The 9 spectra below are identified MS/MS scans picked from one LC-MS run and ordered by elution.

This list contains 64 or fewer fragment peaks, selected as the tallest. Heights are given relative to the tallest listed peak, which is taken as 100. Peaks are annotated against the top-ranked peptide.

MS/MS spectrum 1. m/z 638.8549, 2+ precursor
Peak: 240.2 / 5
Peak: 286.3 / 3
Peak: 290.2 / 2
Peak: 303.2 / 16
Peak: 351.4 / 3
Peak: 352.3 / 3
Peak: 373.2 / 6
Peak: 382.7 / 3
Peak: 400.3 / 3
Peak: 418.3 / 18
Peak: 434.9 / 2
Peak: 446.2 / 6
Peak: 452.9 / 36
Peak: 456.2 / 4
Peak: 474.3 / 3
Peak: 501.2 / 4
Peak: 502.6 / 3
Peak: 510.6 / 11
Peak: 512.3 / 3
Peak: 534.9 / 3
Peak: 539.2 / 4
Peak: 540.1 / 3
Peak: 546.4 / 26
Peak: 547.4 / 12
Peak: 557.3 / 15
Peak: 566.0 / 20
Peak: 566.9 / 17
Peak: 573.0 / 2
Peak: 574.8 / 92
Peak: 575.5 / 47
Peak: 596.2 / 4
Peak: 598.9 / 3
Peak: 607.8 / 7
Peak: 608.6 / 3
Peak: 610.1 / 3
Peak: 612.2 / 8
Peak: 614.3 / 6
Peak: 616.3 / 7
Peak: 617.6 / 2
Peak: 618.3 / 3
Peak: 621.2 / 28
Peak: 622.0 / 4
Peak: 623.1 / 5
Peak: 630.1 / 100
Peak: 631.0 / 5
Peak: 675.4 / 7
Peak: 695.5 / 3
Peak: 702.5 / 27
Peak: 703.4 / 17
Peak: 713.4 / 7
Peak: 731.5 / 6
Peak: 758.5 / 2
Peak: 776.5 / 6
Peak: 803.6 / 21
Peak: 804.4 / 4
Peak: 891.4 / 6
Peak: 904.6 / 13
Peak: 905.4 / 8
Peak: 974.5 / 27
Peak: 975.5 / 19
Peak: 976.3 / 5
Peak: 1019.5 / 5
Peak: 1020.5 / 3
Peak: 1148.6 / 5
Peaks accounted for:
| m/z | ion |
|---|---|
| 630.1 | precursor-H2O^2 |
| 452.9 | y8^2 |
| 974.5 | b10 |
| 702.5 | y6 |
| 546.4 | y4 |
| 803.6 | y7 |
| 566.0 | b11^2 |
| 975.5 | b10+i |
| 418.3 | y3 |
| 303.2 | y2 |
| 557.3 | b6-H2O |
| 904.6 | y8 |
| 547.4 | y4+i |
| 510.6 | y9^2 |
| 905.4 | y8+i |
| 713.4 | b8-H2O |
| 731.5 | b8 |
| 614.3 | b7-H2O |
| 373.2 | b4 |
| 446.2 | a5 |
| 240.2 | b3-H2O |
| 804.4 | y7+i |
| 456.2 | b5-H2O |
| 400.3 | y3-H2O |
| 286.3 | y2-NH3 |
| 474.3 | b5 |
Putative IDs: {"GSLDTTGVKDRK": 0.99}
Mods: none; Formula: C52H93N17O20; Precursor error: +13.3 ppm; Precursor neutral mass: 1275.695 Da

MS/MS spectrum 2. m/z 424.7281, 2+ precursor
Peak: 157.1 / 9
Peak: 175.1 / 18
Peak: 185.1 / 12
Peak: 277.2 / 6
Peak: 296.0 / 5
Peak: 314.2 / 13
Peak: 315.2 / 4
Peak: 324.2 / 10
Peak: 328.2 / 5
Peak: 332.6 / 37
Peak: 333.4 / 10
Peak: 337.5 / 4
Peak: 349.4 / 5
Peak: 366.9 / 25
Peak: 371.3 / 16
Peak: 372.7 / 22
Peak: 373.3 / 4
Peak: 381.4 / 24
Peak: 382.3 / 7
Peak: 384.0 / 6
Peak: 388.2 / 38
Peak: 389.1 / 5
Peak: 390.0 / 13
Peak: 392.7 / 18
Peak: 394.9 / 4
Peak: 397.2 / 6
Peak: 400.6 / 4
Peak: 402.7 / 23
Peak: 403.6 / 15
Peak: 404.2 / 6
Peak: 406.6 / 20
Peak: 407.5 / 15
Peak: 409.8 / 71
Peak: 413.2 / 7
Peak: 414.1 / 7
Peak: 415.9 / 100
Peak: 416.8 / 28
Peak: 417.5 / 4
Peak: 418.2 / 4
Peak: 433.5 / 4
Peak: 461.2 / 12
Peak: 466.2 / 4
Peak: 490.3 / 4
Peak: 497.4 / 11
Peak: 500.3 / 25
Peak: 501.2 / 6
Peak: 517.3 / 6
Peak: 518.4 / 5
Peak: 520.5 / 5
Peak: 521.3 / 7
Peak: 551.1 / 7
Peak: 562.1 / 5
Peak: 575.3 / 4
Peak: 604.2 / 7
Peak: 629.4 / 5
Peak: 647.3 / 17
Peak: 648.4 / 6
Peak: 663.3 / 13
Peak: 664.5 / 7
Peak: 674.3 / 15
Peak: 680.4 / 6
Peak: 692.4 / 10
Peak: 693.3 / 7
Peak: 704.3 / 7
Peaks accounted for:
| m/z | ion |
|---|---|
| 415.9 | precursor-H2O^2 |
| 388.2 | y3 |
| 332.6 | y5^2 |
| 381.4 | y6^2 |
| 175.1 | y1 |
| 647.3 | y5-NH3 |
| 371.3 | y3-NH3 |
| 674.3 | b6 |
| 314.2 | b3-H2O or y2-NH3 |
| 461.2 | b4 |
| 185.1 | b2 |
| 157.1 | a2 or y1-H2O |
| 517.3 | y4 |
| 648.4 | y5-NH3+i |
| 389.1 | y3+i |
Putative IDs: {"SPFEGRR": 0.98}
Mods: none; Formula: C36H57N13O11; Precursor error: +13.7 ppm; Precursor neutral mass: 847.442 Da

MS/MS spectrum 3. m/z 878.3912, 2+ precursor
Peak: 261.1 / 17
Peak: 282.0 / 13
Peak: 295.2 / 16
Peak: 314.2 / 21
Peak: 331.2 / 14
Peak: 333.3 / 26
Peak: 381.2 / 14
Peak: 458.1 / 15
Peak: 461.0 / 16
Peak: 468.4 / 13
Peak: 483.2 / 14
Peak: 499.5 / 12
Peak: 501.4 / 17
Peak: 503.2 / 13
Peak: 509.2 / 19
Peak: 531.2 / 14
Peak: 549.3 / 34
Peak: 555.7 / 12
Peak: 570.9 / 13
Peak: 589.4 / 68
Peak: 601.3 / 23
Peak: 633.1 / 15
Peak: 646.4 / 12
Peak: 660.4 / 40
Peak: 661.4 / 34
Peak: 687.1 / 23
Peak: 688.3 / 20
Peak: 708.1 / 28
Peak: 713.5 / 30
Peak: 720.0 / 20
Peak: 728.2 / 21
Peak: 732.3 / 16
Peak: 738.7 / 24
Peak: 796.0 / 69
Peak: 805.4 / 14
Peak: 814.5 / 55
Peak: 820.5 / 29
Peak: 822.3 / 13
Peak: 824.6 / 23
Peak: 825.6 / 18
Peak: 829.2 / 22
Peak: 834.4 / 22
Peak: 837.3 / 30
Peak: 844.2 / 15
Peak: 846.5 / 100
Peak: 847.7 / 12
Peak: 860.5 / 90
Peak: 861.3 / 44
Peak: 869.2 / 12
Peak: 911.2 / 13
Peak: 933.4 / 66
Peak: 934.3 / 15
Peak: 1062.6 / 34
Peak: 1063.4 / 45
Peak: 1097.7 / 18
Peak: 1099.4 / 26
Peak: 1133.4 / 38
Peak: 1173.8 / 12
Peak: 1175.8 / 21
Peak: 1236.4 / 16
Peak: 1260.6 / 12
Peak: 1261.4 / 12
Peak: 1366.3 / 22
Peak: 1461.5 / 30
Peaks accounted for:
| m/z | ion |
|---|---|
| 846.5 | y9 |
| 589.4 | y6 |
| 933.4 | y10 |
| 660.4 | y7 |
| 1133.4 | y12 |
| 1062.6 | y11 |
| 1461.5 | y15 |
| 333.3 | y3 |
| 501.4 | y5-NH3 |
| 295.2 | b2 |
| 934.3 | y10+i |
| 805.4 | b7-H2O |
Putative IDs: {"MYAEQAESGEAAQGGEK": 0.99}
Mods: none; Formula: C71H110N20O30S; Precursor error: +14.9 ppm; Precursor neutral mass: 1754.768 Da

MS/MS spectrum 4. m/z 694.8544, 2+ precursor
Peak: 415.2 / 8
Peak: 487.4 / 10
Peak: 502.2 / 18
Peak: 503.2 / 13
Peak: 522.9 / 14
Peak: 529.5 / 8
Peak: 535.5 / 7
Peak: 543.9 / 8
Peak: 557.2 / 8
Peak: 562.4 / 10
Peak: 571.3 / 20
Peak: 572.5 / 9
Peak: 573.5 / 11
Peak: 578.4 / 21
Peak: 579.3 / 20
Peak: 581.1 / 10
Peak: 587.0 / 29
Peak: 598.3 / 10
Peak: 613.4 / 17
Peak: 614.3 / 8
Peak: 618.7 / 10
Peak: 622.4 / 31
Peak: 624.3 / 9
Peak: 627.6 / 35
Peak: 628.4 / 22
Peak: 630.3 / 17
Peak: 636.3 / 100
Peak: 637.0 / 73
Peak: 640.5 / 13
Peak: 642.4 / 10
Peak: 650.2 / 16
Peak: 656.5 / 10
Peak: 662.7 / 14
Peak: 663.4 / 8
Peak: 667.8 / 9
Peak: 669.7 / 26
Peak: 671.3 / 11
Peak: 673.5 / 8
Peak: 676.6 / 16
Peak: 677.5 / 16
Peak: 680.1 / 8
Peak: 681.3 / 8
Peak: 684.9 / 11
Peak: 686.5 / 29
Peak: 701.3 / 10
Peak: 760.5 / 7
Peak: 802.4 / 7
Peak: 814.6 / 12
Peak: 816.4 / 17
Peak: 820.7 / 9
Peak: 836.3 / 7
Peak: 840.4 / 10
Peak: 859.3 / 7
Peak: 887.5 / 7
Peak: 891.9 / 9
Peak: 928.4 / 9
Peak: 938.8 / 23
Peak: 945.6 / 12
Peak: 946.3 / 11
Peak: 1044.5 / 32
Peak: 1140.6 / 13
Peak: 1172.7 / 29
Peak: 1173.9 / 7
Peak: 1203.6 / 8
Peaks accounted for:
| m/z | ion |
|---|---|
| 636.3 | b12^2 |
| 1044.5 | b10 |
| 1172.7 | b11 |
| 502.2 | b5 |
| 630.3 | b6 |
| 816.4 | b8 |
| 613.4 | b6-NH3 |
| 945.6 | b9 |
| 573.5 | y5 |
| 928.4 | b9-NH3 |
| 614.3 | b6-NH3+i |
| 1203.6 | y11 |
| 887.5 | y8 |
Putative IDs: {"GQKGMQADEVQVV": 0.99}
Mods: none; Formula: C57H97N17O21S; Precursor error: +12.7 ppm; Precursor neutral mass: 1387.694 Da

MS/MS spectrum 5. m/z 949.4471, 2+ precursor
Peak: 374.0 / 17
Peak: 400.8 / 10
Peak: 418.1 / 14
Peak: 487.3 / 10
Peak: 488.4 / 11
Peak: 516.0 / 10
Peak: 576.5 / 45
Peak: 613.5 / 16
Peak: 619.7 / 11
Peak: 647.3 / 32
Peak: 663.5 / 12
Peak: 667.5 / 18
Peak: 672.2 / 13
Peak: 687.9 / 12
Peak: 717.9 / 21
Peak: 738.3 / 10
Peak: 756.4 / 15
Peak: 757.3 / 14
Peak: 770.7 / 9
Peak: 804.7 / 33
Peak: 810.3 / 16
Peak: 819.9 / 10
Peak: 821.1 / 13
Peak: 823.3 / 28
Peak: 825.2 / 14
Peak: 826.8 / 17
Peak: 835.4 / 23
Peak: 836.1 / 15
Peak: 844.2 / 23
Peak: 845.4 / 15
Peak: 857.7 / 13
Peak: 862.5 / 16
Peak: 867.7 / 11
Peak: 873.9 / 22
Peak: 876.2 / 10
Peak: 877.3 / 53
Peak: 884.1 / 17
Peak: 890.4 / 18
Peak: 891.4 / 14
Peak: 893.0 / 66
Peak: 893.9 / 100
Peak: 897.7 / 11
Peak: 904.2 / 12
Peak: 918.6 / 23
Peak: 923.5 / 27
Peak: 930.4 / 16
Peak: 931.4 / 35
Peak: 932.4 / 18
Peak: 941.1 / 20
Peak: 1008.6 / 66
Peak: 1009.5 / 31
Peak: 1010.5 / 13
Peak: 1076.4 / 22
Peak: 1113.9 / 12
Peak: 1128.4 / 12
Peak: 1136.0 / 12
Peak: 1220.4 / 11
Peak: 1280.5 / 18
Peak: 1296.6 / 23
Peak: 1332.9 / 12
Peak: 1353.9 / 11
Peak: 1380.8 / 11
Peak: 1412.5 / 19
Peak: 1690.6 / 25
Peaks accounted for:
| m/z | ion |
|---|---|
| 1008.6 | y9 |
| 893.0 | y15^2 |
| 647.3 | b5 |
| 1009.5 | y9+i |
| 823.3 | y7 |
| 890.4 | b7 |
| 862.5 | a7 |
| 930.4 | b8-NH3 |
| 663.5 | y6 |
| 487.3 | b4 |
Putative IDs: {"IPFEC[Carbamidomethyl]QDGKC[Carbamidomethyl]GSC[Carbamidomethyl]LVK": 0.99}
Mods: carbamidomethylation on C5, carbamidomethylation on C10 and carbamidomethylation on C13; Formula: C79H128N22O26S3; Precursor error: +13.9 ppm; Precursor neutral mass: 1896.880 Da

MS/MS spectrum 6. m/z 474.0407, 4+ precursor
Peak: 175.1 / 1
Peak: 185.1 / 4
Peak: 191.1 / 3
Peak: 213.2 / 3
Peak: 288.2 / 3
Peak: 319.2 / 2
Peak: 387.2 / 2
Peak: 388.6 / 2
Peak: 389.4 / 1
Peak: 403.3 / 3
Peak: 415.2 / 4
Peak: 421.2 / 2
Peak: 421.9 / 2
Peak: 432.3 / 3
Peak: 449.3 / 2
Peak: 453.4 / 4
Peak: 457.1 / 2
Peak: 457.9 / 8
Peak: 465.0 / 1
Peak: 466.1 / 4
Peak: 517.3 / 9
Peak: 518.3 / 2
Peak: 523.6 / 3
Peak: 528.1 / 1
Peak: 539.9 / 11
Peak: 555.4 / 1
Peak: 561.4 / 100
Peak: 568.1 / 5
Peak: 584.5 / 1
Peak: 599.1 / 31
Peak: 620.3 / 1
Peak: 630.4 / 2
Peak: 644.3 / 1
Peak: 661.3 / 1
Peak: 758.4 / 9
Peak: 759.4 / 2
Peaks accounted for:
| m/z | ion |
|---|---|
| 561.4 | y15^3 |
| 599.1 | y16^3 |
| 517.3 | y5 |
| 185.1 | a2 |
| 213.2 | b2 |
| 518.3 | y5+i |
Putative IDs: {"VLIREDLNVPVKDGVVK": 0.90}
Mods: none; Formula: C85H149N23O25; Precursor error: +12.8 ppm; Precursor neutral mass: 1892.134 Da

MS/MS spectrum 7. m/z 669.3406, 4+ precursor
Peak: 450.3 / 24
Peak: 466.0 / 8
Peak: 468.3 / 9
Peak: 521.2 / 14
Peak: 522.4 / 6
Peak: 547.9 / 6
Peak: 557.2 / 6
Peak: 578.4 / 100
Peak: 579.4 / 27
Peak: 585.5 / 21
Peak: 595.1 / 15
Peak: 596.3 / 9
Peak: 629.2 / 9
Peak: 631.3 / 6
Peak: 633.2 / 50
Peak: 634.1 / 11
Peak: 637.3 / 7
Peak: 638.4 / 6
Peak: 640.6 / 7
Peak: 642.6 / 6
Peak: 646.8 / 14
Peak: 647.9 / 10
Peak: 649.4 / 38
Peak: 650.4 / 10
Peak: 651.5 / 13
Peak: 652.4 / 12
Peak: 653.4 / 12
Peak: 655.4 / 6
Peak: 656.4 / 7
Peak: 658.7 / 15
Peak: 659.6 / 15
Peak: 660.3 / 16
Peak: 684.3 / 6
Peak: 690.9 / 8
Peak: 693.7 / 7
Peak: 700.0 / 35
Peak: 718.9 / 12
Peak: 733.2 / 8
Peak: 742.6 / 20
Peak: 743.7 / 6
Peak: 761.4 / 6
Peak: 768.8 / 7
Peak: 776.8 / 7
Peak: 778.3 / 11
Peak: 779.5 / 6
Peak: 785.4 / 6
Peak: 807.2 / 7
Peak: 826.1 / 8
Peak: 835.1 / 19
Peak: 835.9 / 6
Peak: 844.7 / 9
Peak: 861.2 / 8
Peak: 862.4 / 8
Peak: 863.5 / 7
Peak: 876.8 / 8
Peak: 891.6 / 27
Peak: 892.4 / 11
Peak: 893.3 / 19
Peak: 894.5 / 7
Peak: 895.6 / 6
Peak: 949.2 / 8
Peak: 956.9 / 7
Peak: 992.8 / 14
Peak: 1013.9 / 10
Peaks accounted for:
| m/z | ion |
|---|---|
| 578.4 | y5 |
| 633.2 | b16^3 |
| 649.4 | y6 |
| 700.0 | b18^3 |
| 891.6 | b15^2 |
| 579.4 | y5+i |
| 450.3 | y3 |
| 742.6 | b20^3 |
| 835.1 | b14^2 |
| 893.3 | y8 |
| 521.2 | y4 |
| 718.9 | b12-H2O^2 or b19^3 |
| 778.3 | y7 |
| 1013.9 | b17^2 |
| 650.4 | y6+i |
| 949.2 | b16^2 |
| 894.5 | y8+i |
| 761.4 | y7-NH3 |
| 522.4 | y4+i |
Putative IDs: {"YINDRHMPDKAIDVIDEAGAFQR": 0.90}
Mods: none; Formula: C116H180N34O37S; Precursor error: +13.6 ppm; Precursor neutral mass: 2673.333 Da

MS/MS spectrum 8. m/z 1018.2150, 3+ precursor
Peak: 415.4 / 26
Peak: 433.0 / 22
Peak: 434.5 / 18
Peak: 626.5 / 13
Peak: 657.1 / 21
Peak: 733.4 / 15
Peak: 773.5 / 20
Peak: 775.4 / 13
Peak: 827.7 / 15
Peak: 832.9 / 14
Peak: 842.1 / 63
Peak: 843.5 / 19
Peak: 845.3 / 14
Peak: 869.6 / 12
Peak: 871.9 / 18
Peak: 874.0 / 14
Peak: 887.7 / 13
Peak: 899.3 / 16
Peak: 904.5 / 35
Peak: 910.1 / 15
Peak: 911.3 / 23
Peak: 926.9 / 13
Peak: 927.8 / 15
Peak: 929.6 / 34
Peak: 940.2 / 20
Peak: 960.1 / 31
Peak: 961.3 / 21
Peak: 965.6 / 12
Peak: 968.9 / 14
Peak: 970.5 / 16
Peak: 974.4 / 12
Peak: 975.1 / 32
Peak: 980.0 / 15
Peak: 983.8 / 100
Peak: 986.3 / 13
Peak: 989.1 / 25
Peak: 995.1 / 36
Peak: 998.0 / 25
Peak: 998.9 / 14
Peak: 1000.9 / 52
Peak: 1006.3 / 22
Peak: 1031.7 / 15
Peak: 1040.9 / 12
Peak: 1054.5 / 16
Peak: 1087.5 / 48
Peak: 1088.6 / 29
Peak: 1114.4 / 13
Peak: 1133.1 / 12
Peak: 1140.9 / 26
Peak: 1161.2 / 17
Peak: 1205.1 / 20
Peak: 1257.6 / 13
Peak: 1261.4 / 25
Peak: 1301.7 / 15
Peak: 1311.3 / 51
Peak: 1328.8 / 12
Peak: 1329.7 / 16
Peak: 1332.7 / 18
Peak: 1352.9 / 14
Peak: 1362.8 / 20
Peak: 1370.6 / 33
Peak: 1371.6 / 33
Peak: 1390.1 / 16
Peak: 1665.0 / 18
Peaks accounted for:
| m/z | ion |
|---|---|
| 983.8 | b19^2 |
| 842.1 | y17^2 |
| 1087.5 | y11 |
| 929.6 | y9 |
| 1371.6 | b13+i |
| 1370.6 | b13 |
| 1088.6 | y11+i |
| 1140.9 | b23^2 |
| 1261.4 | b25^2 |
| 433.0 | y4 |
| 1205.1 | b24^2 |
| 773.5 | y7 |
| 1301.7 | b26-H2O^2 |
| 1257.6 | b12 |
| 926.9 | b18^2 |
| 1328.8 | y13 |
Putative IDs: {"KQPGAQSTQDSELPSGLQLGTGVQIVGTQK": 0.90}
Mods: none; Formula: C129H218N38O47; Precursor error: +12.9 ppm; Precursor neutral mass: 3051.623 Da

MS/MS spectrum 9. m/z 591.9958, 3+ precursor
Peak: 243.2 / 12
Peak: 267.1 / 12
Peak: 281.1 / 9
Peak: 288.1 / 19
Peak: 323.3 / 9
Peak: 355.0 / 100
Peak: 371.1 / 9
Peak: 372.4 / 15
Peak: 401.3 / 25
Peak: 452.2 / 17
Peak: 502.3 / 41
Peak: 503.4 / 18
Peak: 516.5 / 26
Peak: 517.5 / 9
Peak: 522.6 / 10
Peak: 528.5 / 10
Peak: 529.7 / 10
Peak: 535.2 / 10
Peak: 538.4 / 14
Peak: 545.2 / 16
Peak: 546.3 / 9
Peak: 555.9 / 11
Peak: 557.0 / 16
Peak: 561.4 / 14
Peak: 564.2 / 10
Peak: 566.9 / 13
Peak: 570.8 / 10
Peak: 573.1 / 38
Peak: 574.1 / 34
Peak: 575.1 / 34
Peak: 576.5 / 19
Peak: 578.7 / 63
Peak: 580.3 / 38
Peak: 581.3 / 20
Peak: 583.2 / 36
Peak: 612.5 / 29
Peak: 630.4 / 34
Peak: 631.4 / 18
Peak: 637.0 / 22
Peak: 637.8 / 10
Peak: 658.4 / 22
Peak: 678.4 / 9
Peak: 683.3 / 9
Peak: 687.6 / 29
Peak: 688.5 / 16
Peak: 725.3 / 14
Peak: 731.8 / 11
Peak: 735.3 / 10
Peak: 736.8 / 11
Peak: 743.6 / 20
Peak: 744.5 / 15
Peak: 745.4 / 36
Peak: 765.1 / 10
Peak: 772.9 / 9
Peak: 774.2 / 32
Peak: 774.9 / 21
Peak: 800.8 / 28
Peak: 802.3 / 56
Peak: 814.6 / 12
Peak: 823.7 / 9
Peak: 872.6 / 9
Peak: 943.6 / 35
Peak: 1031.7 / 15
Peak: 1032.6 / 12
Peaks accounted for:
| m/z | ion |
|---|---|
| 502.3 | y4 |
| 573.1 | b10^2 |
| 630.4 | y5 |
| 774.2 | y13^2 |
| 687.6 | b12^2 |
| 516.5 | b9^2 |
| 401.3 | y3 |
| 637.0 | b11^2 |
| 288.1 | y2 |
| 503.4 | y4+i |
| 631.4 | y5+i |
| 452.2 | b8^2 |
| 372.4 | y6^2 |
| 725.3 | y12^2 |
| 566.9 | y9^2 |
| 678.4 | b12-H2O^2 |
| 872.6 | y7 |
| 823.7 | y14^2 |
Putative IDs: {"KVPESTMEELQTLLR": 0.99}
Mods: none; Formula: C76H132N20O26S; Precursor error: +17.6 ppm; Precursor neutral mass: 1772.966 Da

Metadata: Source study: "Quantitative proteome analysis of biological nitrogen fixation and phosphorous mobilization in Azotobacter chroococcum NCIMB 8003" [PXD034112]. Digestion protease: trypsin. How were the spectra acquired? On Orbitrap Fusion, using CID. Fragments were measured at unit resolution, so match them within 0.5 m/z.